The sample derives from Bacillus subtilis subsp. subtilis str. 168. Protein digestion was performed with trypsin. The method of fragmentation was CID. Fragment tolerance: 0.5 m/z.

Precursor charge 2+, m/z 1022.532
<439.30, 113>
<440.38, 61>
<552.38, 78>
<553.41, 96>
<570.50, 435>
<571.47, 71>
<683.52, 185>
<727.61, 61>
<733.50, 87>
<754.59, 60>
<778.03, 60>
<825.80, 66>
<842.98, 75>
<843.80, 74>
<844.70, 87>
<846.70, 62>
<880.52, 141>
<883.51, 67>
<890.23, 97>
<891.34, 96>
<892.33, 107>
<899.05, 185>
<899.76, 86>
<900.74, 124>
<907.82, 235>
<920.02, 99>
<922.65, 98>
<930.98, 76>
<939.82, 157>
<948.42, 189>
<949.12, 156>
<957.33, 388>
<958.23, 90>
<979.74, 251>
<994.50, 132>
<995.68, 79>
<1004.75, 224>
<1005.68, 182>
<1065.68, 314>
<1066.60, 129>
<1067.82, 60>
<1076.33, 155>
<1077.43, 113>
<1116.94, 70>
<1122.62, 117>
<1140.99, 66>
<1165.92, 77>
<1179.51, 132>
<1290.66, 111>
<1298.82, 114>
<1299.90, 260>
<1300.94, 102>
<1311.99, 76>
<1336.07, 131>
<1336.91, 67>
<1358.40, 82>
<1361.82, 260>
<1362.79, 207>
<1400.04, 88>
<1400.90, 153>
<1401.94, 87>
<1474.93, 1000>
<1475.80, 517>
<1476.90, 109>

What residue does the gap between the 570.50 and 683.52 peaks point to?
The residue mass of leucine or isoleucine (L/I) is 113.08, which matches the gap of 113.02.

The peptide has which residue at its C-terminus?
Leucine or isoleucine, L/I.

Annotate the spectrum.
570.50 [y5] | 683.52 [y6 +L] | 754.59 [y7 +A] | 825.80 [y8 +A] | 922.65 [y9 +P] | 979.74 [y10 +G] | 1311.99 [y13 +FNA] | 733.50 [b6] | 880.52 [b7 +F] | 994.50 [b8 +N] | 1065.68 [b9 +A] | 1122.62 [b10 +G] | 1290.66 [b12 +PA] | 1361.82 [b13 +A] | 1474.93 [b14 +L] | 907.82 [b17^2 +PLE] | 552.38 [y5-18] | 957.33 [y18^2 or b18^2] | 571.47 [y5 13C] | 995.68 [b8 13C] | 1066.60 [b9 13C] | 1362.79 [b13 13C] | 1475.80 [b14 13C]

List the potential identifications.
MERTTNFNAGPAALPLEVL (99%)